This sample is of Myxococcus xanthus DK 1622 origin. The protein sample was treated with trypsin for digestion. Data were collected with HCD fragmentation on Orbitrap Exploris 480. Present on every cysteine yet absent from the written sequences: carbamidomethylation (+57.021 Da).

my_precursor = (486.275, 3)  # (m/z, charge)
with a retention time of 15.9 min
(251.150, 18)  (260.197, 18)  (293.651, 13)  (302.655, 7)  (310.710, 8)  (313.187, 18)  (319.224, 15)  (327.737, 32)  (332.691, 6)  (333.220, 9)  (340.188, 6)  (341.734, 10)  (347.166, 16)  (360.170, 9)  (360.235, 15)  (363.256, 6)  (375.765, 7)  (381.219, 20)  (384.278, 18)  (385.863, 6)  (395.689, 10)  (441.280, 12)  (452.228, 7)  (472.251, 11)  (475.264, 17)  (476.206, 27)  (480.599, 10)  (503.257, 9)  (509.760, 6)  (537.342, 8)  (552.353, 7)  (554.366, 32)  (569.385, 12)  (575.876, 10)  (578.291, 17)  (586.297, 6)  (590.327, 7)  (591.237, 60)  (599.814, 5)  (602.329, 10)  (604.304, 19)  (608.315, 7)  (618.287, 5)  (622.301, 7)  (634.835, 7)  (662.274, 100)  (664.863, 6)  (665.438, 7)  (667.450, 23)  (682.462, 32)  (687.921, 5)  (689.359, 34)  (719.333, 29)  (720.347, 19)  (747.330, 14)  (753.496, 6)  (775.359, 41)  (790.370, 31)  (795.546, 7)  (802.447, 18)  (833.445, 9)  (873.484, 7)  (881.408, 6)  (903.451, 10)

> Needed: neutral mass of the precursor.
A neutral mass of 1455.803 Da follows from (m/z − 1.00728) × 3.

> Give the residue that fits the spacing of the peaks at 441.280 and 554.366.
The gap is 113.086, which matches leucine or isoleucine (L/I), residue mass 113.084.

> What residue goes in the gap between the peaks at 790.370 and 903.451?
Measured gap 113.081 versus residue mass 113.084: a match to leucine or isoleucine (L/I).

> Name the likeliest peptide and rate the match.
{"KLQALLADEDGRK": "99%"}

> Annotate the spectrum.
360.235 -> y3, 475.264 -> y4, 604.304 -> y5, 302.655 -> y5(2+), 719.333 -> y6, 360.170 -> y6(2+), 790.370 -> y7, 395.689 -> y7(2+), 903.451 -> y8, 452.228 -> y8(2+), 608.315 -> y11(2+), 664.863 -> y12(2+), 441.280 -> b4, 554.366 -> b5, 667.450 -> b6, 586.297 -> y5-H2O, 293.651 -> y5-H2O(2+), 599.814 -> y11-NH3(2+), 537.342 -> b5-NH3, 480.599 -> precursor-NH3(3+), 313.187 -> internal LQA

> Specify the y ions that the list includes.
y3, y4, y5, y6, y7, y8, y11 and y12.

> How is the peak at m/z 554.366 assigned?
The signal at m/z 554.366 corresponds to b5, namely the first 5 residues (KLQAL), charge 1+.

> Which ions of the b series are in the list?
b4, b5 and b6.

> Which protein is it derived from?
Type VI secretion system-associated protein (MXAN_4807, Q1D305), residues 139 to 151.